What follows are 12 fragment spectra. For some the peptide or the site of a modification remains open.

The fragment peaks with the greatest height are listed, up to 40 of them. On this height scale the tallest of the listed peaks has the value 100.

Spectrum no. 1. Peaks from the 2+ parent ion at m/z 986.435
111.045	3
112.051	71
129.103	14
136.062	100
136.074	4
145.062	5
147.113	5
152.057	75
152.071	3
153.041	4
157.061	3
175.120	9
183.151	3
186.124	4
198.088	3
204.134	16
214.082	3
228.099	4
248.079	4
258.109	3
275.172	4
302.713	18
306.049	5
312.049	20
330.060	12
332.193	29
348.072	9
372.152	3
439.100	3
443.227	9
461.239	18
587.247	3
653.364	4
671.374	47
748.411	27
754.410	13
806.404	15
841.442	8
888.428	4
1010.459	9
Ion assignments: no assignments
Proposed peptide: no peptide assigned

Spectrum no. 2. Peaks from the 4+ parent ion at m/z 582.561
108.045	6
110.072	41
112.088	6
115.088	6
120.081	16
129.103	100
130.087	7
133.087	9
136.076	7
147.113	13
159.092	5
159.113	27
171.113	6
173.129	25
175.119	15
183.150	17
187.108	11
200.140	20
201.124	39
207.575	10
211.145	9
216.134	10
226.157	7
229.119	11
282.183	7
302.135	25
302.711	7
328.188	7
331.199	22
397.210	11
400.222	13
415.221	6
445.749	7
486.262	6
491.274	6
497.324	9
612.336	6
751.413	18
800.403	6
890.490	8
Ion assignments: no assignments
Proposed peptide: unknown

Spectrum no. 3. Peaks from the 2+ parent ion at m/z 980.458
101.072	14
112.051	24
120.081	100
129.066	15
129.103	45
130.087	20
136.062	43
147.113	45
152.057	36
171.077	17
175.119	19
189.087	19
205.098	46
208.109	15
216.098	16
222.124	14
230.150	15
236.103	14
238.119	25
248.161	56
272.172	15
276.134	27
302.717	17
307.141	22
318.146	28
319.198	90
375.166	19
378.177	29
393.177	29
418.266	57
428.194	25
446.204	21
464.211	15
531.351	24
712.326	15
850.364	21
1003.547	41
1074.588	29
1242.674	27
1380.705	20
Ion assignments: {"101.072": "Q immonium", "120.081": "F immonium", "129.066": "GA internal", "129.103": "y1-H2O", "130.087": "y1-NH3", "147.113": "y1", "171.077": "b2-H2O", "189.087": "b2", "205.098": "FG internal", "216.098": "SQ internal", "230.150": "y2-H2O", "248.161": "y2", "276.134": "FGA internal", "318.146": "b3-H2O", "319.198": "y3", "375.166": "b4-H2O", "393.177": "b4", "418.266": "y4", "446.204": "b5-H2O", "464.211": "b5", "531.351": "y5", "1003.547": "y9", "1074.588": "y10", "1242.674": "y12"}
Proposed peptide: STFGASS[Phospho]PAASQQEIVATK
Confidence in the match: 0.80
Could also be: STFGAS[Phospho]SPAASQQEIVATK - 0.15

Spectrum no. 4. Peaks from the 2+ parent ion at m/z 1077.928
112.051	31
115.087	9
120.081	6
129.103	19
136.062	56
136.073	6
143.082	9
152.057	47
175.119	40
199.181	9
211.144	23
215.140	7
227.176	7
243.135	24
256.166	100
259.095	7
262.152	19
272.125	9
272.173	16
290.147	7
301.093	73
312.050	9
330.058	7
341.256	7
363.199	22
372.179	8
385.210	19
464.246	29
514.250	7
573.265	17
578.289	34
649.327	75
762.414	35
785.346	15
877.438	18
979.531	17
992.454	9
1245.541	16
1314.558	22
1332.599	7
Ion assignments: {"115.087": "a2", "143.082": "b2", "175.119": "y1", "199.181": "II-CO internal", "215.140": "IE-CO internal", "227.176": "II internal", "243.135": "IE internal", "256.166": "b3", "259.095": "EE internal", "262.152": "y2", "363.199": "y3", "372.179": "IEE internal", "464.246": "y4", "578.289": "y5", "649.327": "y6", "762.414": "y7", "877.438": "y8"}
Proposed peptide: AAIIEES[Phospho]SS[Phospho]DDDIANTTSR
Confidence in the match: 0.45
Could also be: AAIIEES[Phospho]S[Phospho]SDDDIANTTSR - 0.35; AAIIEESS[Phospho]S[Phospho]DDDIANTTSR - 0.20

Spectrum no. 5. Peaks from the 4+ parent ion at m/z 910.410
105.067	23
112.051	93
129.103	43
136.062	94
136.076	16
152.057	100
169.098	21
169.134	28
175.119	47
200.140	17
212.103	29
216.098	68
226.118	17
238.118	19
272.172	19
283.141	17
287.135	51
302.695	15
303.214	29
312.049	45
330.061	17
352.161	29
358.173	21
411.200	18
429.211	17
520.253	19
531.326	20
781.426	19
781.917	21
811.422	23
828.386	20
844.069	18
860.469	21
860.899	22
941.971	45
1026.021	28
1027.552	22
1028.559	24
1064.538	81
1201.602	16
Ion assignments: no assignments
Proposed peptide: no reliable match

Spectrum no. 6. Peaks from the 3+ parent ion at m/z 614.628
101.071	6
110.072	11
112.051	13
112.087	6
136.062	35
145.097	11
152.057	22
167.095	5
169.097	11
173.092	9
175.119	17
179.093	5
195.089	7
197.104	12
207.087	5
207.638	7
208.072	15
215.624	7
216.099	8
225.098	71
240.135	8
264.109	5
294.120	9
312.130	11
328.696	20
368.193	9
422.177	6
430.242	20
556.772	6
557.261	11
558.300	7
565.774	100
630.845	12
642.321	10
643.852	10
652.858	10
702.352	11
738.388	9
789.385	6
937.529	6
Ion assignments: no assignments
Proposed peptide: unassigned

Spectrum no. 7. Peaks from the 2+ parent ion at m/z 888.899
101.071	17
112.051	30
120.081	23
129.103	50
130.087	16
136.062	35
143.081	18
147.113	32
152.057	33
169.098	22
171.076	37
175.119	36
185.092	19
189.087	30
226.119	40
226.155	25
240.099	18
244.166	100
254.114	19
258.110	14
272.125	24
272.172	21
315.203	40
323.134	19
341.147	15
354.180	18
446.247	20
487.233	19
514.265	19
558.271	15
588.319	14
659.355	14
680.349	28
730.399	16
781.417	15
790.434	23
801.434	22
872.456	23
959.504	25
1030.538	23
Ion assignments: no assignments
Proposed peptide: unassigned

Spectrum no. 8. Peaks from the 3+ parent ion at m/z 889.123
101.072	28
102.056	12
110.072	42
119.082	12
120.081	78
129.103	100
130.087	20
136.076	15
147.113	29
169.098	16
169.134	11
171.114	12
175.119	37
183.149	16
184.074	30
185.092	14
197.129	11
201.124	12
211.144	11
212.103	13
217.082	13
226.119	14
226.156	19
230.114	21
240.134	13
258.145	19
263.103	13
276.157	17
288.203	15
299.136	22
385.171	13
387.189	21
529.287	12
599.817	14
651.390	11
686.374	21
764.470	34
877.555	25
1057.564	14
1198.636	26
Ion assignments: no assignments
Proposed peptide: unknown

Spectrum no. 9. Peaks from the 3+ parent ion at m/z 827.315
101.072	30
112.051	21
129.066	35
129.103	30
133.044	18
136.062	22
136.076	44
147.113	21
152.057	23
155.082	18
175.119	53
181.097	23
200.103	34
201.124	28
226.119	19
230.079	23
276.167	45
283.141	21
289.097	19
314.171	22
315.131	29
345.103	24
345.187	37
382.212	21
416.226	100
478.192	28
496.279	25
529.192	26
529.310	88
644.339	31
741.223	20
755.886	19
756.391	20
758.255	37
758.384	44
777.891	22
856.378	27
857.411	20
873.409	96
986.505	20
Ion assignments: no assignments
Proposed peptide: no confident match

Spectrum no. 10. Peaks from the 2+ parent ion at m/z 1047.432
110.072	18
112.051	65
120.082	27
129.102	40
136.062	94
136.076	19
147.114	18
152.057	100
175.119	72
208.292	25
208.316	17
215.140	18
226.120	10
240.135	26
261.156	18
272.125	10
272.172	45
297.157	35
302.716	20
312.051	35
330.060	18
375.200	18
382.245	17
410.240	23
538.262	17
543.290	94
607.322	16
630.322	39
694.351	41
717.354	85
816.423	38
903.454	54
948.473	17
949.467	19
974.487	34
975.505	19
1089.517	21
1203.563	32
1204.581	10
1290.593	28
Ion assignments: {"175.119": "y1", "240.135": "b3-H3PO4", "272.125": "SSP internal", "297.157": "b4-H3PO4", "375.200": "y3", "410.240": "b5-H3PO4", "543.290": "y5", "630.322": "y6", "717.354": "y7", "816.423": "y8", "903.454": "y9", "974.487": "y10", "975.505": "y10 isotope", "1089.517": "y11", "1203.563": "y12", "1204.581": "y12 isotope", "1290.593": "y13"}
Proposed peptide: GLS[Phospho]GLS[Phospho]QSNDASVSSPAAER as its M+1 isotope
Confidence in the match: 0.95
Could also be: none
Modifications: phosphorylation on S3 and phosphorylation on S6
Formula: C77H131N25O39P2
Intensity explained: 47%

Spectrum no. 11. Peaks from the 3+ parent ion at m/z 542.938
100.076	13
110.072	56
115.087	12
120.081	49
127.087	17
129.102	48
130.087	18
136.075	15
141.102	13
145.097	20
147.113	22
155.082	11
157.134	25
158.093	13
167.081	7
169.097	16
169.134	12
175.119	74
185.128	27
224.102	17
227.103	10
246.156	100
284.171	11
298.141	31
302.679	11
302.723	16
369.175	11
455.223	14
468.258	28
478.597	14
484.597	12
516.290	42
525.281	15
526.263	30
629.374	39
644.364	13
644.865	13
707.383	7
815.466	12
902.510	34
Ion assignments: no assignments
Proposed peptide: none found

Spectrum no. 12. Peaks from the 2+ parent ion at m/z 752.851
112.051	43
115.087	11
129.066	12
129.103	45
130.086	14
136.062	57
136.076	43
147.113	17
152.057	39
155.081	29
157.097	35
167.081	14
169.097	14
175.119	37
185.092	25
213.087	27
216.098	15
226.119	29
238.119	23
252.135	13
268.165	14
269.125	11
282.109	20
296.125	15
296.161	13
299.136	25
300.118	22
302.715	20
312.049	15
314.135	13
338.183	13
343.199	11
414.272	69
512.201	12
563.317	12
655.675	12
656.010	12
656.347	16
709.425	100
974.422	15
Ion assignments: no assignments
Proposed peptide: none found

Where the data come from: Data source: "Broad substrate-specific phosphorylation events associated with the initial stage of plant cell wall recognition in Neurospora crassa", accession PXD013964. Organism(s): Neurospora crassa. The study asks how Neurospora crassa changes protein phosphorylation in the first minutes after sensing plant cell wall-related sugars. Sucrose-grown wild-type mycelium was starved briefly, then shifted for 2 min to D-galacturonic acid plus L-rhamnose, D-glucose, D-xylose, cellobiose or glucomannodextrins, or kept for 1 h without carbon, with 4 biological replicates. Global proteome and IMAC-enriched phosphoproteome were measured label-free. Spectrometer: Q Exactive.